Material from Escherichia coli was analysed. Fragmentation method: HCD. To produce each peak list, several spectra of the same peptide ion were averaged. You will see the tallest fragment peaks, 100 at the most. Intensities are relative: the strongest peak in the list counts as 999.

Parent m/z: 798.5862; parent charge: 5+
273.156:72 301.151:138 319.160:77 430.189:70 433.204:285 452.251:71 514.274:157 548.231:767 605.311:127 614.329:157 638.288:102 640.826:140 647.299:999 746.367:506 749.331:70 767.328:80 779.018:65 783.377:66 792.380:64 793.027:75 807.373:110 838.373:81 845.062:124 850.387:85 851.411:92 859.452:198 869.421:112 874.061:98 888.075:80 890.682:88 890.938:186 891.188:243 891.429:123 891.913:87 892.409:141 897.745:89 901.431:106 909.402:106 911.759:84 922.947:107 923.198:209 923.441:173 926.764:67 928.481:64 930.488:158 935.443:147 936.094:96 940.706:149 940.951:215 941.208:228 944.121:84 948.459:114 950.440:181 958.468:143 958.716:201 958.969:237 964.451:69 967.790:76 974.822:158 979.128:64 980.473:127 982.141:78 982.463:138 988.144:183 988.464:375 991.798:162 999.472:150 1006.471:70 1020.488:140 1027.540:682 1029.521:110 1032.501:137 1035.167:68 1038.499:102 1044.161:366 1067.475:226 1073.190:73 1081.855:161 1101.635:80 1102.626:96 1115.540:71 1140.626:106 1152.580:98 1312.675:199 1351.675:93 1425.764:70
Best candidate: ASAAESAGGHLDPQNTGKHEGPEGAGHLGDLPALVVN(+0.98)NDGK
Conf.: likely, 80%
Also possible: ASAAESAGGHLDPQNTGKHEGPEGAGHLGDLPALVVNN(+0.98)DGK [long shot, 10%]
Same sequence; the site is what is uncertain.
Protein: Superoxide dismutase [Cu-Zn] (sodC, P0AGD1); Position in protein: 83-123
Annotated peaks for the leading candidate: 647.30 is y6; 548.23 is y5; 1027.54 is y10; 746.37 is y7; 1044.16 is b33(3+); 433.20 is y4; 1067.48 is b12; 1312.68 is y13; 859.45 is y8; 950.44 is b30(3+); 1081.86 is b34(3+); 930.49 is y9; 974.82 is y29(3+); 514.27 is y10(2+); 301.15 is b4; 1140.63 is y11; 638.29 is b14-NH3(2+); 319.16 is y3; 273.16 is a4; 1115.54 is y33(3+); 430.19 is b5; 1425.76 is y14